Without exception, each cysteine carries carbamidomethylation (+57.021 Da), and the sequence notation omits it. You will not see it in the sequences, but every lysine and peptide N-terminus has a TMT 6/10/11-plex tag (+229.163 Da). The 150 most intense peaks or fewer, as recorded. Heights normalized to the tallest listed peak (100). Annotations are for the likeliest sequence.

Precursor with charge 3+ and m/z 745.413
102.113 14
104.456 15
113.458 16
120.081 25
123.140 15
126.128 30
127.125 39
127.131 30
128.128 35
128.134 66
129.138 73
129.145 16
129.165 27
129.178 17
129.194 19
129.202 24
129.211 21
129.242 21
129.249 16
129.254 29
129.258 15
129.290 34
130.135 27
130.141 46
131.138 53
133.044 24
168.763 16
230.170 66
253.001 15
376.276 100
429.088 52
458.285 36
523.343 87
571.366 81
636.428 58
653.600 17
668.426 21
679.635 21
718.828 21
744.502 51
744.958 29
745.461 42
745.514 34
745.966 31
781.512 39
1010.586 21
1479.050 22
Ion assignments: {"376.276": "y_1", "523.343": "y_2", "636.428": "y_3", "458.285": "b_2", "571.366": "b_3", "668.426": "b_4", "781.512": "b_5", "1010.586": "b_7", "120.081": "immonium F", "133.044": "immonium C(cam)", "230.170": "intact tag", "126.128": "reporter ion", "127.125": "reporter ion", "127.131": "reporter ion", "128.128": "reporter ion", "128.134": "reporter ion", "129.138": "reporter ion", "129.145": "reporter ion", "130.135": "reporter ion", "130.141": "reporter ion", "131.138": "reporter ion"}
Peptide call: LDLPINDCSNNLLFK
Match confidence: 0.99
Modified residues: only the fixed ones
Elemental formula: C94[13C]8H166N22[15N]2O29S
Explained intensity: 61%
Bond coverage: 8 of 14
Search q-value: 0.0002
Protein's organism: Rattus norvegicus
Precursor neutral mass: 2233.217 Da
Residues the ladder does not order: L1-D2, N6-D7, C8-L12

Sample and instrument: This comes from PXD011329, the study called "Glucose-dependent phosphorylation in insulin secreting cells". Sampled organism(s): Rattus norvegicus. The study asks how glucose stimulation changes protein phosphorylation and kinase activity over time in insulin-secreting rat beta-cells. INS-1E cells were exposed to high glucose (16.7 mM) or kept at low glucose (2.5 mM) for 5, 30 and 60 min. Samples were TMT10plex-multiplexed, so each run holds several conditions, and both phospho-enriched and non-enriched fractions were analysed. Conditions of this sample: strain: INS-1E; material: cell lysate; medium: Krebs-Ringer bicarbonate HEPES buffer; multiplexed conditions: high glucose 16.7 mM and low glucose 2.5 mM at 5, 30 and 60 min. The digesting enzyme was trypsin. The instrument in this experiment was LTQ Orbitrap Elite.